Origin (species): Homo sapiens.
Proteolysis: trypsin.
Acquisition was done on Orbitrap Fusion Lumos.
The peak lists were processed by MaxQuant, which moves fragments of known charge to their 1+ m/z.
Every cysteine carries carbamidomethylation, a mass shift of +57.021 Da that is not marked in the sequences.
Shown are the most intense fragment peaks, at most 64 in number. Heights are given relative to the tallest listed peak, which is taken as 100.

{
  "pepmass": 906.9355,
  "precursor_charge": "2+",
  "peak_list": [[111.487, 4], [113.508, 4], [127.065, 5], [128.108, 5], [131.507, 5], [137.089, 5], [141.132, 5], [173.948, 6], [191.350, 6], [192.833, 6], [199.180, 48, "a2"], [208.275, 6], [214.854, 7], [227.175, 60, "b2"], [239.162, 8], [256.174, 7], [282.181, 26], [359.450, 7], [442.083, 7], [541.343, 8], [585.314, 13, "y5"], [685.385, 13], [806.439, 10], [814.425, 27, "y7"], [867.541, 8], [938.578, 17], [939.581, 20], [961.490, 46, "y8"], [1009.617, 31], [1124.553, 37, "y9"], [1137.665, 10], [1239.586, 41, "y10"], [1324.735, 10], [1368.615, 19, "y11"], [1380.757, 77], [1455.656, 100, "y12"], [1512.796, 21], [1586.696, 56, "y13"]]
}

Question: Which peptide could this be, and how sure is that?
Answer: LLMSEDYFTQAMEVK(+8.01)
Conf.: 0.99
Could also be: none close

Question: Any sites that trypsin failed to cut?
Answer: Count: 0.

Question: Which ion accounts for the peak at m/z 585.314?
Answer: That's y5 at m/z 585.314, in other words the last 5 residues (AMEVK), charge 1+.

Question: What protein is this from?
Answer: Leucine-rich PPR motif-containing protein, mitochondrial (LRPPRC, P42704), residues 1076 to 1090.

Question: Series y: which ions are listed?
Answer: y5, y7, y8, y9, y10, y11, y12 and y13.